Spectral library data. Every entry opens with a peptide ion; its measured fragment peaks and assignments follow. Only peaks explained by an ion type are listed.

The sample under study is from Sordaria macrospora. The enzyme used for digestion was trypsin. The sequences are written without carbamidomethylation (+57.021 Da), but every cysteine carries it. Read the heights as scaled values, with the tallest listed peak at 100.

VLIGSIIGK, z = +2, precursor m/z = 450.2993
72.081 -> 53.2 (imm. V)
84.081 -> 3.8 (imm. K-NH3)
86.097 -> 90.5 (imm. L/I)
129.102 -> 3.7 (y1-H2O)
130.086 -> 1.5 (y1-NH3)
143.117 -> 1.2 (internal IG-CO)
147.113 -> 3.3 (y1)
171.112 -> 1.1 (internal IG)
185.164 -> 100.0 (a2)
186.123 -> 2.4 (y2-H2O)
199.180 -> 10.2 (internal LI-CO)
204.134 -> 16.5 (y2)
213.159 -> 48.5 (b2)
227.175 -> 3.1 (internal LI)
240.133 -> 9.0 (internal IGS-H2O)
258.144 -> 11.9 (internal IGS)
317.218 -> 23.3 (y3)
371.228 -> 17.3 (internal LIGS)
430.299 -> 3.1 (y4)
517.333 -> 6.6 (y5)
574.355 -> 44.4 (y6)
687.439 -> 64.6 (y7)
800.519 -> 9.9 (y8)
Reliability: very high, 99%

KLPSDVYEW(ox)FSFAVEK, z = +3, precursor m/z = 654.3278
147.113 -> 22.1 (y1)
159.091 -> 64.9 (imm. W)
242.186 -> 11.2 (b2)
258.144 -> 24.4 (y2-H2O)
276.155 -> 28.9 (y2)
300.118 -> 46.2 (internal PSD)
306.144 -> 31.8 (internal SFA)
375.224 -> 19.1 (y3)
399.187 -> 66.0 (internal PSDV)
446.261 -> 26.0 (y4)
541.296 -> 20.3 (b5)
562.251 -> 33.8 (internal PSDVY)
593.328 -> 34.9 (y5)
612.368 -> 13.5 (a6)
623.337 -> 17.7 (b6-NH3)
640.367 -> 61.7 (b6)
680.361 -> 100.0 (y6)
691.293 -> 20.6 (internal PSDVYE)
803.430 -> 28.4 (b7)
827.429 -> 74.5 (y7)
932.467 -> 13.6 (b8)
1011.495 -> 100.0 (y8-H2O)
1029.495 -> 11.9 (y8)
Reliability: high, 90%

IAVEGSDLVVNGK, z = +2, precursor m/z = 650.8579
102.055 -> 3.8 (imm. E)
129.102 -> 12.2 (y1-H2O)
130.086 -> 2.7 (y1-NH3)
143.118 -> 11.8 (internal AV-CO)
147.113 -> 5.8 (y1)
157.133 -> 39.6 (a2)
171.113 -> 9.8 (internal AV)
185.128 -> 100.0 (b2)
201.124 -> 24.1 (internal VE-CO)
204.134 -> 10.2 (y2)
229.118 -> 24.2 (internal VE)
274.103 -> 2.8 (internal EGS)
284.197 -> 17.0 (b3)
286.140 -> 2.8 (internal VEG)
300.154 -> 7.1 (internal AVE)
318.177 -> 32.9 (y3)
373.172 -> 5.0 (internal VEGS)
400.217 -> 6.0 (y4-NH3)
417.245 -> 41.8 (y4)
516.314 -> 17.8 (y5)
629.401 -> 13.2 (y6)
672.325 -> 3.5 (b7)
744.426 -> 10.4 (y7)
831.454 -> 15.6 (y8)
870.459 -> 4.5 (y9-H2O)
871.451 -> 10.3 (y9-NH3)
888.479 -> 86.4 (y9)
999.509 -> 16.8 (y10-H2O)
1000.493 -> 4.8 (y10-NH3)
1017.517 -> 69.1 (y10)
1116.595 -> 29.8 (y11)
1187.629 -> 11.9 (y12)
Reliability: very high, 99%

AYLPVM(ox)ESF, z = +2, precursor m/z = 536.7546
84.045 -> 2.3 (imm. E-H2O)
86.097 -> 46.0 (imm. L/I)
102.055 -> 6.9 (imm. E)
120.081 -> 45.5 (imm. F)
136.076 -> 34.7 (imm. Y)
166.086 -> 58.5 (y1)
169.134 -> 11.4 (internal PV-CO)
183.149 -> 2.9 (internal LP-CO)
197.128 -> 13.7 (internal PV)
199.070 -> 1.8 (internal ES-H2O)
207.113 -> 100.0 (a2)
211.144 -> 3.2 (internal LP)
217.082 -> 1.9 (internal ES)
235.108 -> 95.9 (b2)
247.111 -> 4.2 (internal VM(ox))
249.090 -> 2.8 (internal M(ox)E-CO)
253.118 -> 16.5 (y2)
259.074 -> 6.6 (internal M(ox)E-H2O)
277.085 -> 20.5 (internal M(ox)E)
310.212 -> 1.7 (internal LPV)
344.163 -> 37.2 (internal PVM(ox))
346.105 -> 6.1 (internal M(ox)ES-H2O)
348.192 -> 8.2 (b3)
364.115 -> 10.0 (internal M(ox)ES)
376.152 -> 3.4 (internal VM(ox)E)
457.246 -> 4.3 (internal LPVM(ox))
473.207 -> 24.2 (internal PVM(ox)E)
511.185 -> 5.8 (y4-H2O)
529.196 -> 5.8 (y4)
544.311 -> 3.1 (b5)
560.239 -> 13.7 (internal PVM(ox)ES)
661.319 -> 10.7 (y6-CH4SO)
691.342 -> 1.8 (b6)
707.304 -> 5.9 (y6-H2O)
725.318 -> 13.8 (y6)
820.380 -> 1.7 (b7)
838.396 -> 3.9 (y7)
Reliability: very high, 99%